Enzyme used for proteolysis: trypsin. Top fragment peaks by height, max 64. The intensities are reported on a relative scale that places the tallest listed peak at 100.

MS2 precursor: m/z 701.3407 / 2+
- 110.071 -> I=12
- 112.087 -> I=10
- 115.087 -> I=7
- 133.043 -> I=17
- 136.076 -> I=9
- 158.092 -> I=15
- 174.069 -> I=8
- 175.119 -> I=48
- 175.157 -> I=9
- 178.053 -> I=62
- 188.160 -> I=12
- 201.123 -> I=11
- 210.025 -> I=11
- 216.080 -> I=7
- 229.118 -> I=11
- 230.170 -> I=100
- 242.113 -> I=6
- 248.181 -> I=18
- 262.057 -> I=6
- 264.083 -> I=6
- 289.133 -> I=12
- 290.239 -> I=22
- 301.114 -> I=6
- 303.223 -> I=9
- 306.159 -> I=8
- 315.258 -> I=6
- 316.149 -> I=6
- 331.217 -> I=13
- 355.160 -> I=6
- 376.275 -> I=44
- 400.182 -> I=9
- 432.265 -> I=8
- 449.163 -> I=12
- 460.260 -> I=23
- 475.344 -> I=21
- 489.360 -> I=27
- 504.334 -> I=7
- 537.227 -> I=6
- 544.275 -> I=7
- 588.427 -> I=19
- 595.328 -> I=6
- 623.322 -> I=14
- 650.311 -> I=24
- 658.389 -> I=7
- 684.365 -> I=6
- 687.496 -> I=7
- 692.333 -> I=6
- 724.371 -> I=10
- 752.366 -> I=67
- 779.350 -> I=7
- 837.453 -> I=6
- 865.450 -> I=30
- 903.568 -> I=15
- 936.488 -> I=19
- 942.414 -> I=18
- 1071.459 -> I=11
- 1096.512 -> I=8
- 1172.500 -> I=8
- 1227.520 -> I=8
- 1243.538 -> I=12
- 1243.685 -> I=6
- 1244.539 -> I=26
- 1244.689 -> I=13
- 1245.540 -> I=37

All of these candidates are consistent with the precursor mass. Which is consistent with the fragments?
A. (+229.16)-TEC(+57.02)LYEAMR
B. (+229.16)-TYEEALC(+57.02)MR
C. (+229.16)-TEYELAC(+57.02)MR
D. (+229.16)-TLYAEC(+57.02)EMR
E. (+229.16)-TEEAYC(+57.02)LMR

It is C, (+229.16)-TEYELAC(+57.02)MR.

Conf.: near certain
Peak annotations: 175.119 -> y1; 306.159 -> y2; 537.227 -> y4; 650.311 -> y5; 779.350 -> y6; 942.414 -> y7; 1071.459 -> y8; 331.217 -> b1; 460.260 -> b2; 623.322 -> b3; 752.366 -> b4; 865.450 -> b5; 936.488 -> b6; 1096.512 -> b7; 158.092 -> y1-17; 289.133 -> y2-17; 449.163 -> y3-17; 303.223 -> a1; 432.265 -> a2; 595.328 -> a3; 724.371 -> a4; 837.453 -> a5; 692.333 -> precursor-18^2+; 112.087 -> imm. R-17; 133.043 -> imm. C(cam); 136.076 -> imm. Y; 230.170 -> intact tag